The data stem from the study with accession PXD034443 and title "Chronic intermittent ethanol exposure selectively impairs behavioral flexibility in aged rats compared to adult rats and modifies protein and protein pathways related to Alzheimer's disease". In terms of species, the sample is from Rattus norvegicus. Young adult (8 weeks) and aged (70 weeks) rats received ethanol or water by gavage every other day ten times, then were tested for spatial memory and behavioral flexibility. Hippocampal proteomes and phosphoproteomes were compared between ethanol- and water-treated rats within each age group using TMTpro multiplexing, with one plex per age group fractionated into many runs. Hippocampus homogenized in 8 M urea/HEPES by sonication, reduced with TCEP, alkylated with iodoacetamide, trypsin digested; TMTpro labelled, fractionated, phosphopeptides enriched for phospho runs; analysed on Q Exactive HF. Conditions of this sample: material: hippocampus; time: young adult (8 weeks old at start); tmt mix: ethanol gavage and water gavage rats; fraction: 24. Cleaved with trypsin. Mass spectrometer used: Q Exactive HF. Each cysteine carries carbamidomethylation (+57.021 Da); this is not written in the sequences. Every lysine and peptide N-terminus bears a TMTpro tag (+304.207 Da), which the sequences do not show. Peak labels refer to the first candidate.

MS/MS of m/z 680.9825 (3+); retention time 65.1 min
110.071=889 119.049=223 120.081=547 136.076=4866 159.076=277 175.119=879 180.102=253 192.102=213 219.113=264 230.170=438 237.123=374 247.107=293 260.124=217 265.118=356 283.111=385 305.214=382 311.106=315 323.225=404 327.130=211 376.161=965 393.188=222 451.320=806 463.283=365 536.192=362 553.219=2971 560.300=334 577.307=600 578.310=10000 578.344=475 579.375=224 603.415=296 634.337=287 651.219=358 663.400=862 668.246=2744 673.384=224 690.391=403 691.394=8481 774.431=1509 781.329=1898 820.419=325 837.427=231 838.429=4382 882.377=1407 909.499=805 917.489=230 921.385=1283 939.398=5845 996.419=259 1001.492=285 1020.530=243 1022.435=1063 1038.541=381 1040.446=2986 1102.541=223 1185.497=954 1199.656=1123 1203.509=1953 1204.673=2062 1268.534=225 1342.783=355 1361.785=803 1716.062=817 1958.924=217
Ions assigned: 175.119 y1, 393.188 y2, 553.219 y3, 668.246 y4, 781.329 y5, 882.377 y6, 939.398 y7, 1040.446 y8, 1203.509 y9, 463.283 b2, 578.310 b3, 691.394 b4, 838.429 b5, 1001.492 b6, 1102.541 b7, 376.161 y2-NH3, 536.192 y3-NH3, 651.219 y4-NH3, 921.385 y7-H2O, 1022.435 y8-H2O, 1185.497 y9-H2O, 560.300 b3-H2O, 673.384 b4-H2O, 774.431 b5-CH4SO, 820.419 b5-H2O, 1038.541 b7-CH4SO, 663.400 a4, 159.076 TG internal, 237.123 YT-CO internal, 247.107 YT-H2O internal, 260.124 TGT internal, 265.118 YT internal, 283.111 M[Oxidation]Y-CO internal, 311.106 M[Oxidation]Y internal, 136.076 imm. Y, 305.214 whole tag
Top candidate: GTDIM[Oxidation]YTGTLDCW[Dioxidation]R (90%)
Formula: C80[13C]7H134N20[15N]2O30S2
Theoretical neutral mass: 2039.9253 Da
Mass error: +0.2 ppm
Matched intensity: 81%
Bond coverage: 12 of 13
Precursor neutral mass: 2039.926 Da